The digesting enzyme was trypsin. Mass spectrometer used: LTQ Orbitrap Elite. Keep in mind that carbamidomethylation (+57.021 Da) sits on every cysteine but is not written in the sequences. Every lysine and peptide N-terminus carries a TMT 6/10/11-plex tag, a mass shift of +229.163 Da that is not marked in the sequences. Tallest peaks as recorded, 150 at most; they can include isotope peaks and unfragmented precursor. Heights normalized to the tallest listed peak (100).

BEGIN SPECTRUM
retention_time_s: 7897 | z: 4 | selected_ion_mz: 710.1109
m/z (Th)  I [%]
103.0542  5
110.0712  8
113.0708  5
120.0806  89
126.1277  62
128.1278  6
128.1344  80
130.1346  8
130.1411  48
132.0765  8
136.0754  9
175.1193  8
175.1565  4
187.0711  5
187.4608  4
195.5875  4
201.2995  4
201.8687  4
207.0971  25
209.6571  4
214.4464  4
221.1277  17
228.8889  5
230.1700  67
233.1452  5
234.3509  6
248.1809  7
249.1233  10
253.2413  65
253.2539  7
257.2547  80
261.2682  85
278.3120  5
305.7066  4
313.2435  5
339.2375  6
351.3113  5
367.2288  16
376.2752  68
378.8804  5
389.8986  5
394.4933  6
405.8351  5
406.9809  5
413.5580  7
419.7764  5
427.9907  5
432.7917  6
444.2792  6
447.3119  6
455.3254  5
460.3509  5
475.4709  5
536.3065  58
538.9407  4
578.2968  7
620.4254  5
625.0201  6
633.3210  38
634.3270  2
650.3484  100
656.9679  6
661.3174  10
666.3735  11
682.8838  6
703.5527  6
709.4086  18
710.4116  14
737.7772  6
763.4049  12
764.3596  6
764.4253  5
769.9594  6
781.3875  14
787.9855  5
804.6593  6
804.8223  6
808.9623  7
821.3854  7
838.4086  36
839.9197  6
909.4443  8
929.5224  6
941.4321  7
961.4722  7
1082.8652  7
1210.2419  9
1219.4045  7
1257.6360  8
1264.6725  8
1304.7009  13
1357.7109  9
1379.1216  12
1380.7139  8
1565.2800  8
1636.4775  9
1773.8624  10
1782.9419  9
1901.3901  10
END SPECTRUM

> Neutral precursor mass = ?
The m/z less the proton mass (1.00728), all multiplied by 4, is 2836.414 Da.

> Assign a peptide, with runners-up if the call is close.
HYKDDLTFTFSDAGMNCK
Conf.: very high, 99%

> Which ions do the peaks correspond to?
376.2752 y1, 536.3065 y2, 650.3484 y3, 781.3875 y4, 838.4086 y5, 909.4443 y6, 367.2288 b1, 444.2792 b3++, 666.3735 b7++, 821.3854 b17+++, 633.3210 y3-NH3, 764.3596 y4-NH3, 339.2375 a1, 110.0712 immonium H, 120.0806 immonium F, 136.0754 immonium Y, 230.1700 intact tag, 126.1277 reporter ion, 128.1278 reporter ion, 128.1344 reporter ion, 130.1346 reporter ion, 130.1411 reporter ion, 634.3270 y3-NH3 M+1

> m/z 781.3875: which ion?
m/z 781.3875, ion y4, the last 4 residues (MNCK), charge 1+.

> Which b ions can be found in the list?
b1, b3, b7 and b17.

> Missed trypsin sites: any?
Missed cleavage count: 1; located after K3.

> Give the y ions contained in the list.
y1, y2, y3, y4, y5 and y6.